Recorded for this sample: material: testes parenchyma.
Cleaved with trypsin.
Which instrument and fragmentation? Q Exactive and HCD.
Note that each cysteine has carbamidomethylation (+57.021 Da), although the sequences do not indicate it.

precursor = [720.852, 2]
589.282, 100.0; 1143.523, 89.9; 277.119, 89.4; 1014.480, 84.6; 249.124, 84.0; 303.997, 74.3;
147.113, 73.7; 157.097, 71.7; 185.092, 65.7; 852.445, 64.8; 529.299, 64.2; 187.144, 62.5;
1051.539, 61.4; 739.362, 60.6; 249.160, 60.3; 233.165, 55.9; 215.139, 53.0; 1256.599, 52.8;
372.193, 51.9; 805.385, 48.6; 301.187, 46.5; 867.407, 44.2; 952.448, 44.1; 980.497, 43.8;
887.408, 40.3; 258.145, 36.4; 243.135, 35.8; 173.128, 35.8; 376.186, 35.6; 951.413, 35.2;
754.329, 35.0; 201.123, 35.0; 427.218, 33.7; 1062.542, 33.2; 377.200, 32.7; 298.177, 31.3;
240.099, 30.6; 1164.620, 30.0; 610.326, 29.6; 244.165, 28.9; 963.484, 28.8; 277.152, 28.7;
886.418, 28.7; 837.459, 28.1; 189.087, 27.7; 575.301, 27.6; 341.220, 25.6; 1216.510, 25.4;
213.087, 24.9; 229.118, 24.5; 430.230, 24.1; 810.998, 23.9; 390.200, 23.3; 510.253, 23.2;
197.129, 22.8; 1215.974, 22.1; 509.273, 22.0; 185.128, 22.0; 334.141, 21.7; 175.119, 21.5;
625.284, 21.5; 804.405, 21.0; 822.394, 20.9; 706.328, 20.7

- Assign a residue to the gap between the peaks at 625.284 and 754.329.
  That is a gap of 129.045, so it matches glutamate (E) (residue mass 129.043).

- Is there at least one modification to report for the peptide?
  No, nothing to report.

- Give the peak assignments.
  147.11,y1 +K
510.25,y4 +AYE
625.28,y5 +D
754.33,y6 +E
867.41,y7 +L
1014.48,y8 +F
1143.52,y9 +E
1256.60,y10 +I
185.09,b2 +SP
298.18,b3 +I
427.22,b4 +E
258.15,y2-H2O
157.10,a2
372.19,IEF-H2O internal
390.20,IEF internal

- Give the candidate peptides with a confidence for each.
  1) SPIEFLEDAYEK (0.99)

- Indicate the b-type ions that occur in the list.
  b2, b3 and b4.

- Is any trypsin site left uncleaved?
  Count: 0.

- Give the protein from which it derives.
  Lanosterol 14-alpha demethylase (CYP51A1, Q4PJW3), residues 79 to 90.

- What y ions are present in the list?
  y1, y4, y5, y6, y7, y8, y9 and y10.